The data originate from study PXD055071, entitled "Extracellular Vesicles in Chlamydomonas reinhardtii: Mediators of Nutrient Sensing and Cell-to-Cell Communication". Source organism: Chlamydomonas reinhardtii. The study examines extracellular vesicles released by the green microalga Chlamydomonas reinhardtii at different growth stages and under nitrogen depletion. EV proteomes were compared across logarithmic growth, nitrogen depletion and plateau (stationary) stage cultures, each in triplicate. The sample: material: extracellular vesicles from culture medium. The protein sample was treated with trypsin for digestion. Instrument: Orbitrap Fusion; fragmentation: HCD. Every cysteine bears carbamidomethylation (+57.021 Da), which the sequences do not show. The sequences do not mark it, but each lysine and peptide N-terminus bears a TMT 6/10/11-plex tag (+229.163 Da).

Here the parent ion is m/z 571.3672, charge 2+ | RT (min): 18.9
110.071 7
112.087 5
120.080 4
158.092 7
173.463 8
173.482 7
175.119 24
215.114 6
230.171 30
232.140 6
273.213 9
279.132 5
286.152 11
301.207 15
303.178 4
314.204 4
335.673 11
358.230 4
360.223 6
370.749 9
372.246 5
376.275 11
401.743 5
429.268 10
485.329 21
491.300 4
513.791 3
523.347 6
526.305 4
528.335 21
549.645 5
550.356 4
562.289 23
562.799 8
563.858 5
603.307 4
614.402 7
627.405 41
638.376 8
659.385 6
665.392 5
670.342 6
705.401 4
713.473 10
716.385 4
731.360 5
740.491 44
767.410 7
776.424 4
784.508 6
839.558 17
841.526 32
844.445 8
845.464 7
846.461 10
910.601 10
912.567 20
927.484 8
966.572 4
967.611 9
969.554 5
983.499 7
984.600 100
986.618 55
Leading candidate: AGAVVLVAGR
Probability: 0.99
Molecular formula: C48[13C]4H93N14[15N]O13
Share of listed intensity explained: 43%
Backbone bonds with an ion: 9 of 9
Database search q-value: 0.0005
Species: Chlamydomonas reinhardtii
Ions assigned: immonium R-NH3 = 112.087 | y1-NH3 = 158.092 | y1 = 175.119 | y2-NH3 = 215.114 | cleaved tag = 230.171 | y2 = 232.140 | a1 = 273.213 | y3-NH3 = 286.152 | b1 = 301.207 | y3 = 303.178 | b2 = 358.230 | b3 = 429.268 | b4 = 528.335 | y6 = 614.402 | b5 = 627.405 | y7 = 713.473 | b6 = 740.491 | y8 = 784.508 | b7 = 839.558 | y9 = 841.526 | b8 = 910.601 | b9 = 967.611